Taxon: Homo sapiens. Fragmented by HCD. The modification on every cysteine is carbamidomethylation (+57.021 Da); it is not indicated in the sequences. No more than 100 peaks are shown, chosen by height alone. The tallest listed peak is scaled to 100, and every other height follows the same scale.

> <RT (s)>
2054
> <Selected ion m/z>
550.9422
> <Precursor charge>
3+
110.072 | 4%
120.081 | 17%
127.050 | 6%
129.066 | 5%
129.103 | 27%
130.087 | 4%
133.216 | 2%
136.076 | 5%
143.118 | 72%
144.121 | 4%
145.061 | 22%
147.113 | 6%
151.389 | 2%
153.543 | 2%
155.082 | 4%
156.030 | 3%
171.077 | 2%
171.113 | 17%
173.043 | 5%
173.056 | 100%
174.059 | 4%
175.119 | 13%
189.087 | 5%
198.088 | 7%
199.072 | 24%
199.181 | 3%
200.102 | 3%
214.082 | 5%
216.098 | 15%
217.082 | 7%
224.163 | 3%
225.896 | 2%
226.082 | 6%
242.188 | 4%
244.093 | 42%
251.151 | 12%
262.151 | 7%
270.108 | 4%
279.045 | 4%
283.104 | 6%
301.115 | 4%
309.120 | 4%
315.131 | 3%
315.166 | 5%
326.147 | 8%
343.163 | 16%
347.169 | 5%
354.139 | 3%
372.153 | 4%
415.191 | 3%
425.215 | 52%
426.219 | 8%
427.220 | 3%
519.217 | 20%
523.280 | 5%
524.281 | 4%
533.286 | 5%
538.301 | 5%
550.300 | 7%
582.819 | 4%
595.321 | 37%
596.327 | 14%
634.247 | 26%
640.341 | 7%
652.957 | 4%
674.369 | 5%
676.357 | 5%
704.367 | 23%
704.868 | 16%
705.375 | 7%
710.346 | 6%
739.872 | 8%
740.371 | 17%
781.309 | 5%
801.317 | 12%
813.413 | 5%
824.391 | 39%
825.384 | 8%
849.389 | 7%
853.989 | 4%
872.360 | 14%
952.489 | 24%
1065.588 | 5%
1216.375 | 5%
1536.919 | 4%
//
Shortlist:
1. DGAGADVIKNDGIYSR (confidence 99%)
Mass error: +2.3 ppm | Protein match: Calcium-activated chloride channel regulator 2 (CLCA2, Q9UQC9) | Position in protein: 659-674 | Species: Homo sapiens | Measured neutral mass: 1649.805 Da | Residues whose order the peaks leave open: D1-G2
What each peak is: int(GA) at 129.066, imm Y at 136.076, int(GI-CO) at 143.118, int(GI-CO) M+1 at 144.121, a2 at 145.061, int(GI) at 171.113, b2 at 173.056, b2 M+1 at 174.059, y1 at 175.119, int(AGA) at 200.102, a3 at 216.098, b3-H2O at 226.082, int(IK) at 242.188, b3 at 244.093, y2 at 262.151, b4-H2O at 283.104, b4 at 301.115, int(AGAD) at 315.131, int(GADV) at 343.163, b5-H2O at 354.139, b5 at 372.153, int(KNDG) at 415.191, y3 at 425.215, y3 M+1 at 426.219, y3 M+2 at 427.220, y9^2+ at 533.286, y4 at 538.301, y10^2+ at 582.819, y5 at 595.321, y5 M+1 at 596.327, y11^2+ at 640.341, y13^2+ at 704.367, y13^2+ M+1 at 704.868, y13^2+ M+2 at 705.375, y6 at 710.346, y7 at 824.391, y8 at 952.489